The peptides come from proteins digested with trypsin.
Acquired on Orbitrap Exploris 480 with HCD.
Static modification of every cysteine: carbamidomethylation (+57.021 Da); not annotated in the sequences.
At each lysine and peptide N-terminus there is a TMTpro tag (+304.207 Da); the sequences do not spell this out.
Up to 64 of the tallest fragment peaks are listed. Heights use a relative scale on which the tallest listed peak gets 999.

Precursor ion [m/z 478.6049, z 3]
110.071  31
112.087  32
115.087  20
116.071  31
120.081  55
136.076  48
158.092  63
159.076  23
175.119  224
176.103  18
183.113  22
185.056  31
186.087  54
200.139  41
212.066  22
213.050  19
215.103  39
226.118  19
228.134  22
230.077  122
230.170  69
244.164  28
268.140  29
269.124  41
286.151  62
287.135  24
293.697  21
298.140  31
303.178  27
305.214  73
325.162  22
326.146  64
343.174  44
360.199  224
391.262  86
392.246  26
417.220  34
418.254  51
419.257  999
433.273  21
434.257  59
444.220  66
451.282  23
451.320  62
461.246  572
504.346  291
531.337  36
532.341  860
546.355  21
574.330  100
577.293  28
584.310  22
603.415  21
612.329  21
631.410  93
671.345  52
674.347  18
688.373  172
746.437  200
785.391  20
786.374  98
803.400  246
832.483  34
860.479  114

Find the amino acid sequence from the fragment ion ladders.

The precursor at m/z 478.6049 with charge 3+ has a neutral mass of 1432.793 Da.

The y ladder begins at 19.018 (water plus a proton) and is read from the C-terminus:
y1 175.119: +156.101 = R
y2 303.178: +128.059 = Q
y3 360.199: +57.021 = G
y4 461.246: +101.047 = T
y5 574.330: +113.084 = L/I
y6 688.373: +114.043 = N
y7 803.400: +115.027 = D
Mass difference, last y ion to MH+: 630.40 = a stretch of undetermined residues

From the N-terminus, the b series, with one proton (1.007) as its origin:
b1 419.257: +418.250 = N with the terminal +304.21
b2 532.341: +113.084 = L/I
b3 631.410: +99.069 = V
b4 746.437: +115.027 = D
b5 860.479: +114.042 = N

We match the spectrum to NLVDNITGQR, calculated mass 1432.796 Da. The mass differences alone cannot distinguish L from I.

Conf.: high
Annotation: y(1) 175.119, y(2) 303.178, y(3) 360.199, y(4) 461.246, y(5) 574.330, y(6) 688.373, y(7) 803.400, b(1) 419.257, b(2) 532.341, b(3) 631.410, b(4) 746.437, b(5) 860.479, y(1)-NH3 158.092, y(2)-NH3 286.151, y(3)-NH3 343.174, y(4)-NH3 444.220, y(6)-NH3 671.345, y(7)-H2O 785.391, y(7)-NH3 786.374, a(1) 391.262, a(2) 504.346, a(3) 603.415, a(5) 832.483, int(TG) 159.076, int(GQ) 186.087, int(NI-CO) 200.139, int(VD) 215.103, int(NI) 228.134, int(DN) 230.077, int(TGQ-H2O) 269.124, int(TGQ) 287.135, imm R-NH3 112.087, intact tag 305.214